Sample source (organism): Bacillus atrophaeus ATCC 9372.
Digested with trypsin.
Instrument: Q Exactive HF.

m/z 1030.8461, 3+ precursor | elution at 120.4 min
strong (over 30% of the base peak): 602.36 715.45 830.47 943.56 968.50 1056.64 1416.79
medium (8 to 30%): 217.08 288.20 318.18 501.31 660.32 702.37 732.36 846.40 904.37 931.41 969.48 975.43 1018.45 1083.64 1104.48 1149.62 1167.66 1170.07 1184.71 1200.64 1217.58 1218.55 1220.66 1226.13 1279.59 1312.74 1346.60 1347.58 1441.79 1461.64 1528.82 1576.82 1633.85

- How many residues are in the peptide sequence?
  26 residues long.

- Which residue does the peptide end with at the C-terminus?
  The residue is arginine (R).

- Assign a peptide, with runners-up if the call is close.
  TVSDKEWEEIEDTSEQQILDLTNVIR
Match confidence: 99%

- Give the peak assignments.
  y2+	288.20
y4+	501.31
y5+	602.36
y6+	715.45
y7+	830.47
y8+	943.56
y9+	1056.64
y10+	1184.71
y11+	1312.74
y12+	1441.79
y13+	1528.82
b6+	660.32
b7+	846.40
b8+	975.43
b9+	1104.48
b10+	1217.58
b11+	1346.60
b12+	1461.64
y10-NH3+	1167.66
internal DT	217.08

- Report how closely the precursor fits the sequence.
  Theoretical m/z 1030.8420; mass error +4.0 ppm.

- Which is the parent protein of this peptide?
  CAP domain-containing protein (BATR1942_05255, A0ABN3Z8U8), residues 213 to 238.

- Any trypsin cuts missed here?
  Missed cleavages: 1; C-terminal to K5.

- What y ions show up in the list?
  y2, y4, y5, y6, y7, y8, y9, y10, y11, y12 and y13.